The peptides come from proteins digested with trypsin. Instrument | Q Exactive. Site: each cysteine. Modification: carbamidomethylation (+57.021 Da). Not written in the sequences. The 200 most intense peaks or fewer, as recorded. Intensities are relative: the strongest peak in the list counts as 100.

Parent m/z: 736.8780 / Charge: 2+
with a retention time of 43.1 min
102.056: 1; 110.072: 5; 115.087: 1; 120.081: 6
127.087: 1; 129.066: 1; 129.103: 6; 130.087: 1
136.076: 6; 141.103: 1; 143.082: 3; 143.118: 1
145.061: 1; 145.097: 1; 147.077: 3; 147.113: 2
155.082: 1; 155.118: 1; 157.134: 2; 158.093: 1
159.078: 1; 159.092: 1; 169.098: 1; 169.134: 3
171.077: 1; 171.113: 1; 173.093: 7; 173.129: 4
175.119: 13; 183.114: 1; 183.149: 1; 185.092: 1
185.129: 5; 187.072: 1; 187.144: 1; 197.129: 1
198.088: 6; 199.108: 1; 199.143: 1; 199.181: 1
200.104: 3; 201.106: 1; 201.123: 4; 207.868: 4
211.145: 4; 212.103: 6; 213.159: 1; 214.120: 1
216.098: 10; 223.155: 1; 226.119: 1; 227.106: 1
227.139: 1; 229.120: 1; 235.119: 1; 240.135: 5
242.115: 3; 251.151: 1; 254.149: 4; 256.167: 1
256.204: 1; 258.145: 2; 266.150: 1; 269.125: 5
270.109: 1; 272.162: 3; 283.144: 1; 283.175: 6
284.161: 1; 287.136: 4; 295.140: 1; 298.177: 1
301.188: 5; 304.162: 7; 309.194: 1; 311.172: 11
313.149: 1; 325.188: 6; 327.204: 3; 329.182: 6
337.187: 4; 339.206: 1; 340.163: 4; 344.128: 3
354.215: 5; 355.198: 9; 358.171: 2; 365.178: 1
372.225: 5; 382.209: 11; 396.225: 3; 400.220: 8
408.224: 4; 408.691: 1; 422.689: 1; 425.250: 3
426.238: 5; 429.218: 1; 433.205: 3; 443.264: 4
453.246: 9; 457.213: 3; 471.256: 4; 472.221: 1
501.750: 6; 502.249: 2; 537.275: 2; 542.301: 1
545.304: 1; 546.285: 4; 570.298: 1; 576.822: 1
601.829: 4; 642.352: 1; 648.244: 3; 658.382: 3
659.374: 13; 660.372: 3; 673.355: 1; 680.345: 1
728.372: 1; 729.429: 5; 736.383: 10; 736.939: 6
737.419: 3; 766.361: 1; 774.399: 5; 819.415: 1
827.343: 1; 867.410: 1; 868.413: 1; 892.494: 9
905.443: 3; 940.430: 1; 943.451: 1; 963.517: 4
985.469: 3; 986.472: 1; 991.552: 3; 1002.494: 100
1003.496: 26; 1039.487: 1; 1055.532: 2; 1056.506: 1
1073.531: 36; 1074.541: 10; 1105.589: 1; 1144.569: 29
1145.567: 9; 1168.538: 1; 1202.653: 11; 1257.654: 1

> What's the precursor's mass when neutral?
1471.741 Da, where the mass equals 2 times (m/z − 1.00728).

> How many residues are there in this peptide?
Length: 14 residues.

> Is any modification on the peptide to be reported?
No.

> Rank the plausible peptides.
AGSLAAPMDIIEER (99%)

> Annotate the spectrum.
imm E 102.06, int AA-CO 115.09, b2 129.07, int AP-CO 141.10, int AA 143.08, int GS 145.06, int LA-CO 157.13, y1-NH3 158.09, int AP 169.10, int SL-CO 173.13, y1 175.12, int SL-H2O 183.11, int LA 185.13, b3-H2O 198.09, int SL 201.12, b3 216.10, int DI 229.12, int AAP 240.14, int SLA-H2O 254.15, int LAA 256.17, int GSL 258.15, int SLA 272.16, y2-NH3 287.14, a4 301.19, y2 304.16, b4-H2O 311.17, b4 329.18, int PMD 344.13, a5 372.23, b5-H2O 382.21, b5 400.22, y3 433.21, a6 443.26, b6-H2O 453.25, int PMDI 457.21, b6 471.26, y8++ 501.75, y8++ 13C 502.25, y4 546.29, int PMDII 570.30, y5-NH3 642.35, y5 659.37, y5 13C 660.37, y6 774.40, y7 905.44, y8-NH3 985.47, y8-NH3 13C 986.47, y8 1002.49, y8 13C 1003.50, y9-NH3 1056.51, y9 1073.53, y9 13C 1074.54, y10 1144.57, y10 13C 1145.57, y11 1257.65

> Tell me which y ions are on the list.
y1, y2, y3, y4, y5, y6, y7, y8, y9, y10 and y11.

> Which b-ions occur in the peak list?
b2, b3, b4, b5 and b6.

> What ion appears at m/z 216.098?
The ion b3 accounts for m/z 216.098: the first 3 residues (AGS), charge 1+.

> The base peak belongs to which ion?
m/z 1002.494, ion y8, the last 8 residues (PMDIIEER), charge 1+.